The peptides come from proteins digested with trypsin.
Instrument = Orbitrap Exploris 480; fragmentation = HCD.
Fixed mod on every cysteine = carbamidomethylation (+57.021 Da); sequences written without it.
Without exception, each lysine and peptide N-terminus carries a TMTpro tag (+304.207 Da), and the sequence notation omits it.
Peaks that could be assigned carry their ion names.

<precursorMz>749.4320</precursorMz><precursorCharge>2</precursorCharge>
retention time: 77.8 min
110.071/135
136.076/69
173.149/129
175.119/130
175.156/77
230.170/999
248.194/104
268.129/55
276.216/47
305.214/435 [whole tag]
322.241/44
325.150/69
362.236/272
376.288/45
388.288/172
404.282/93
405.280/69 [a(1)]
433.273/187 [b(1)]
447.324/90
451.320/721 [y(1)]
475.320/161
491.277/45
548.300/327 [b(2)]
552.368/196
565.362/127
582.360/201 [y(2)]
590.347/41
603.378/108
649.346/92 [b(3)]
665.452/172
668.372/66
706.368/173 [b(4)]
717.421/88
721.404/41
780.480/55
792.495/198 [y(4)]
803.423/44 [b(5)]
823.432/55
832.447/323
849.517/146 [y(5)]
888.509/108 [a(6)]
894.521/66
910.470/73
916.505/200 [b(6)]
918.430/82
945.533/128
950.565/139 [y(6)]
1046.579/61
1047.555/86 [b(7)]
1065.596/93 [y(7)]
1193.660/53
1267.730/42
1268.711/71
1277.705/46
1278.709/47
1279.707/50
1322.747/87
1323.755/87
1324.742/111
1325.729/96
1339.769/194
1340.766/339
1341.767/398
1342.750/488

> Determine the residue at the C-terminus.
K (lysine).

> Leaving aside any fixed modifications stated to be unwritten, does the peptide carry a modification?
No modification to report.

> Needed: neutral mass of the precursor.
1496.849 Da. Working: subtract the proton mass 1.00728 from the m/z, then multiply by 2.

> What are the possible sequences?
1) QDTGPLMK, very strong, 99%
Probable second peptide in the scan: GIQNDLTK (2+), giving 475.320 [b(2)], 552.368 [y(2)], 603.378 [b(3)], 665.452 [y(3)], 717.421 [b(4)], 780.480 [y(4)], 832.447 [b(5)], 894.521 [y(5)], 945.533 [b(6)], 1046.579 [b(7)]